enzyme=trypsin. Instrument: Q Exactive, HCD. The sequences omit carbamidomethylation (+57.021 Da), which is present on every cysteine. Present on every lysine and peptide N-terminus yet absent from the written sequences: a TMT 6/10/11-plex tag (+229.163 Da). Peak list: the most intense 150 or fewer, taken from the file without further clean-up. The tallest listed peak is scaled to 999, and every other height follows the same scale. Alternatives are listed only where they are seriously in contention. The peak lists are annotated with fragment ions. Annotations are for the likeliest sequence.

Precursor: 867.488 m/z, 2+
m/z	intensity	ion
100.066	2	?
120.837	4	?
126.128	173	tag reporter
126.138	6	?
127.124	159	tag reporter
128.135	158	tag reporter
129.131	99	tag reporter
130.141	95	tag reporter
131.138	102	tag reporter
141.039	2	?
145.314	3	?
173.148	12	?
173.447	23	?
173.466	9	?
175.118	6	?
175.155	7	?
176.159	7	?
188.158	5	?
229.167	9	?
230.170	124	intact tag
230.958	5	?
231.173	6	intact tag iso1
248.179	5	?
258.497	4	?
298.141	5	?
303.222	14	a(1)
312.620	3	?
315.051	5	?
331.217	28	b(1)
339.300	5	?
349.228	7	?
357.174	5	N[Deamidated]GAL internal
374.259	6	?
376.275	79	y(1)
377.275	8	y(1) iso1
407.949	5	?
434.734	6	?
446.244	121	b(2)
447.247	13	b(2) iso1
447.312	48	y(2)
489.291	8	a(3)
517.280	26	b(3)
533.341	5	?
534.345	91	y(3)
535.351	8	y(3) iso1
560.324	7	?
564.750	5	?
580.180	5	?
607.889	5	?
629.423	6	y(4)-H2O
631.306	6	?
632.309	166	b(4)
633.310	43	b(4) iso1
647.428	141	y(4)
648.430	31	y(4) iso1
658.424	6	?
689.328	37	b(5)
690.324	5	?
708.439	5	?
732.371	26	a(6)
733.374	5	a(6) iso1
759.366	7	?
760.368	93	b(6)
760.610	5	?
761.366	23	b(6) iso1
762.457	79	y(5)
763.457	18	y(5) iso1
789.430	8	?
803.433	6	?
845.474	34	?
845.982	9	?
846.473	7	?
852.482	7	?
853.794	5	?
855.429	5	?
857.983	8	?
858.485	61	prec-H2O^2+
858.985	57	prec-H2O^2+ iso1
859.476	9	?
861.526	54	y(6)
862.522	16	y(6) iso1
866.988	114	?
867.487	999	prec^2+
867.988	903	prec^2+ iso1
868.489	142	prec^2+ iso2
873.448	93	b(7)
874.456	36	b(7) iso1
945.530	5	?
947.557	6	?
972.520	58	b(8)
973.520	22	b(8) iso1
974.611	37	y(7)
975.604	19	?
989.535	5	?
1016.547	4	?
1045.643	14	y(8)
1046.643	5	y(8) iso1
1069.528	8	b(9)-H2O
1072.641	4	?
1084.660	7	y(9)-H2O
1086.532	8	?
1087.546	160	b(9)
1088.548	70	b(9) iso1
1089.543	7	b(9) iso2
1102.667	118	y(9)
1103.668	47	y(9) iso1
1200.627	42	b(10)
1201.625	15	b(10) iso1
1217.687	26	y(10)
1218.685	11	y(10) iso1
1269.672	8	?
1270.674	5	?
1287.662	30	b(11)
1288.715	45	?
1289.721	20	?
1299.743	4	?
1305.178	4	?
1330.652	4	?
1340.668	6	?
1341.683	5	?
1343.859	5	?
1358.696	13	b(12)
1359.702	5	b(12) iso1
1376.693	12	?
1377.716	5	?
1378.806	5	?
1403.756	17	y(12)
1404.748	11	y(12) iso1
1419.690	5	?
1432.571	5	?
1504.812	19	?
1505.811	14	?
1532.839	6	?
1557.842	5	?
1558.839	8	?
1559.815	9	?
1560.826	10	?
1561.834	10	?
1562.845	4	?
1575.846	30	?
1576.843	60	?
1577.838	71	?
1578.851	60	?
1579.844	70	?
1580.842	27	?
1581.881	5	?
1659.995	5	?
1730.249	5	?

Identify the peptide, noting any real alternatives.
TDAN[Deamidated]GALVDISAK (99%)

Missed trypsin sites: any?
It has none.

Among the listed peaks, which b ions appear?
b1, b2, b3, b4, b5, b6, b7, b8, b9, b10, b11 and b12.